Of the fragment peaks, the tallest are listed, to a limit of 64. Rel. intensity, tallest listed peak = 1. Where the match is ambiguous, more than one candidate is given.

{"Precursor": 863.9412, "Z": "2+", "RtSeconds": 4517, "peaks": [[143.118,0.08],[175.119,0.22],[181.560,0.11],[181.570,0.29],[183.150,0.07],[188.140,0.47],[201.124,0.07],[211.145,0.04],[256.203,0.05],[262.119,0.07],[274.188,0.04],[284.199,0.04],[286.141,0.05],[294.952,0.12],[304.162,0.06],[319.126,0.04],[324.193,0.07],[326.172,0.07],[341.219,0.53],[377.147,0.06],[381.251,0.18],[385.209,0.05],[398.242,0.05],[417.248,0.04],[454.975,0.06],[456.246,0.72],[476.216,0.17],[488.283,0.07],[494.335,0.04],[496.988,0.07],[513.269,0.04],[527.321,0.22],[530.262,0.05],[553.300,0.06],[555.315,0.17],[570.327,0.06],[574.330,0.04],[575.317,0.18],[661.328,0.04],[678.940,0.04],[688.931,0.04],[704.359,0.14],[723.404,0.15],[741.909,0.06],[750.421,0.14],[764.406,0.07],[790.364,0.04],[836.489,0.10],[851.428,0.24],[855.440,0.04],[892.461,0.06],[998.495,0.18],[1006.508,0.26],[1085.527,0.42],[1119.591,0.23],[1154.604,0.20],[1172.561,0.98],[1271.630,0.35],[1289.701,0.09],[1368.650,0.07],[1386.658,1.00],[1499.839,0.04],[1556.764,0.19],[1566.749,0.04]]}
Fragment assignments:
143.118: a1
175.119: y1
286.141: internal-K[+42.0106]D
304.162: y2
324.193: b2-NH3
341.219: b2
385.209: internal-K[+42.0106]DV
417.248: y3
456.246: b3
488.283: y4
527.321: a4
555.315: b4
575.317: y5
704.359: y6
851.428: y7
998.495: y8
1085.527: y9
1172.561: y10
1271.630: y11
1368.650: y12-H2O
1386.658: y12
1556.764: y13
Peptide call: K[+42.0106]K[+42.0106]DVSSFFESAIER - 90%
PTMs: acetylation on K1 and acetylation on K2
Molecular formula: C77H119N19O26
Precursor mass error: +6.1 ppm
Matched intensity: 60%
Cleavages seen: 13 of 13
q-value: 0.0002
Species: Saccharomyces cerevisiae
Observed mass: 1725.868 Da
Order not fixed by the main ion series: none

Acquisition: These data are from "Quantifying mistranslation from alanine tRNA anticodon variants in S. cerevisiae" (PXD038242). Source organism: Saccharomyces cerevisiae. Sample details: material: cells; medium: medium lacking leucine and uracil. Proteins were cut into peptides with trypsin. Setup: Orbitrap Eclipse, HCD.